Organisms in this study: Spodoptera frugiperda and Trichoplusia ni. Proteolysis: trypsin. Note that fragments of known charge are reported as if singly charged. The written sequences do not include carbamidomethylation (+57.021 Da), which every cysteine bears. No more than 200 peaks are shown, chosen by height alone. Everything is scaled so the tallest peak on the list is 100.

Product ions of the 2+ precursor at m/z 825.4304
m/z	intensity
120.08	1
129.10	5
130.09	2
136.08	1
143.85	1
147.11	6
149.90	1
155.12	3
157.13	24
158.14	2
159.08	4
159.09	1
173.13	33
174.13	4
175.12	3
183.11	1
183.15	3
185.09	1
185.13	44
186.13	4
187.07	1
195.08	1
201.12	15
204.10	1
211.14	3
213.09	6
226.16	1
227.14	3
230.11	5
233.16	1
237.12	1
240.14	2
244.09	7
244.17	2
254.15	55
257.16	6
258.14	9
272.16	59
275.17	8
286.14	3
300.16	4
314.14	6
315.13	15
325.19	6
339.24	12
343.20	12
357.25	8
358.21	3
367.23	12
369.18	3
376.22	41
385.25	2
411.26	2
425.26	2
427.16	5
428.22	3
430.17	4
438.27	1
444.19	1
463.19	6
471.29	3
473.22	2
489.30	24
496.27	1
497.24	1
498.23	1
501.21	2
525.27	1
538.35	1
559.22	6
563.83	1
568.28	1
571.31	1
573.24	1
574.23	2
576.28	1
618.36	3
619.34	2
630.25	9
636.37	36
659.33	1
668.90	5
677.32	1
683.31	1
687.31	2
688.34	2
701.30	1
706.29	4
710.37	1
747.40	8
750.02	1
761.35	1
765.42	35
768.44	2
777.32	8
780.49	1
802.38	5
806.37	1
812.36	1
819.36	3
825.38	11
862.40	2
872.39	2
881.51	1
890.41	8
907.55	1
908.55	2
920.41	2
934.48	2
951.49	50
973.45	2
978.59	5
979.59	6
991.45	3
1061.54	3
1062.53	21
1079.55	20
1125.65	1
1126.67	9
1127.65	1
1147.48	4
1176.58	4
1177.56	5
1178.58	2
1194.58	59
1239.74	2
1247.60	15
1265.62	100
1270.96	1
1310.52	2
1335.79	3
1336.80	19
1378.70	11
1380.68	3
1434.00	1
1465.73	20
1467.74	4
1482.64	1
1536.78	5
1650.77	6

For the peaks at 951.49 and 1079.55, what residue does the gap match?
Gap: 128.06 | Match: glutamine (Q) | Residue mass: 128.06

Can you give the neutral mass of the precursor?
1648.846 Da; that is (m/z − 1.00728) times 2.

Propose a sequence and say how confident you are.
LASIADQWEFLTQK 99%

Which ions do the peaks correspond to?
120.08: imm F, 129.10: y_1-18, 130.09: y_1-17, 147.11: y_1, 157.13: a_2, 158.14: a_2 M+1, 159.08: AS internal, 159.09: imm W, 173.13: SI-28 internal, 174.13: SI-28 internal M+1, 183.11: SI-18 internal, 185.13: b_2, 186.13: b_2 M+1, 187.07: AD internal, 201.12: SI internal, 230.11: TQ internal, 244.09: DQ internal, 244.17: a_3, 254.15: b_3-18, 257.16: y_2-18, 258.14: y_2-17, 272.16: b_3, 275.17: y_2, 300.16: IAD internal, 315.13: ADQ internal, 325.19: LTQ-18 internal, 343.20: LTQ internal, 357.25: a_4, 358.21: y_3-18, 367.23: b_4-18, 376.22: y_3, 385.25: b_4, 428.22: IADQ internal, 430.17: DQW internal, 438.27: b_5-18, 444.19: QWE internal, 471.29: y_4-18, 489.30: y_4, 501.21: ADQW internal, 559.22: DQWE internal, 571.31: b_6, 576.28: WEFL internal, 618.36: y_5-18, 619.34: y_5-17, 636.37: y_5, 747.40: y_6-18, 765.42: y_6, 951.49: y_7, 1061.54: y_8-18, 1062.53: y_8-17, 1079.55: y_8, 1177.56: y_9-17, 1194.58: y_9, 1247.60: y_10-18, 1265.62: y_10, 1378.70: y_11, 1465.73: y_12, 1536.78: y_13

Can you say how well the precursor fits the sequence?
The theoretical m/z is 825.4303, which gives an error of +0.1 ppm.

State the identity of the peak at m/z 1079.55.
The ion at m/z 1079.55 is y_8, corresponding to the last 8 residues (QWEFLTQK), charge 1+.

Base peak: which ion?
m/z 1265.62 is assigned as y_10, that is, the last 10 residues (ADQWEFLTQK), charge 1+.